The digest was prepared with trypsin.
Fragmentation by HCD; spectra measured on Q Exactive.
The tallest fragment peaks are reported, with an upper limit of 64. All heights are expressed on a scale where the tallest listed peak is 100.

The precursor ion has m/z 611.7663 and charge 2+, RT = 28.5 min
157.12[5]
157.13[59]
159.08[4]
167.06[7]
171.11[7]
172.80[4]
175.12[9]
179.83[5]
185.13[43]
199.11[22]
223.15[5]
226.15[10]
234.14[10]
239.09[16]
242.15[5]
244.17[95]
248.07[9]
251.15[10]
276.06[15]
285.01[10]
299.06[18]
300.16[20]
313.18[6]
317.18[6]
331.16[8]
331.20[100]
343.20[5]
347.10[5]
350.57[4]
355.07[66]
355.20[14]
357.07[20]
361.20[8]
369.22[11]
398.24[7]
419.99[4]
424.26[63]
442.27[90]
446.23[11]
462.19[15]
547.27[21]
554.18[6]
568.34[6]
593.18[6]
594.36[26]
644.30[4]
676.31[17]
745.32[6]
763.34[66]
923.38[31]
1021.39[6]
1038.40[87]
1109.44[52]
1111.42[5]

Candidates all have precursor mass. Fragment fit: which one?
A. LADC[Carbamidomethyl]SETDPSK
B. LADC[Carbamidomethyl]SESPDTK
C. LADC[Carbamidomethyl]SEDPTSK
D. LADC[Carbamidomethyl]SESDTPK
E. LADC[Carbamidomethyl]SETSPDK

A
b and y ion matches: 12 for A, 9 for B, 10 for C, 10 for D and 10 for E.

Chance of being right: 0.99
Assigned peaks:
mz,ion
234.14,y2
331.20,y3
446.23,y4
547.27,y5
676.31,y6
763.34,y7
923.38,y8
462.19,y8(2+)
1038.40,y9
1109.44,y10
185.13,b2
300.16,b3
313.18,y3-H2O
157.13,a2
248.07,C[Carbamidomethyl]S internal
276.06,DC[Carbamidomethyl] internal
347.10,ADC[Carbamidomethyl] internal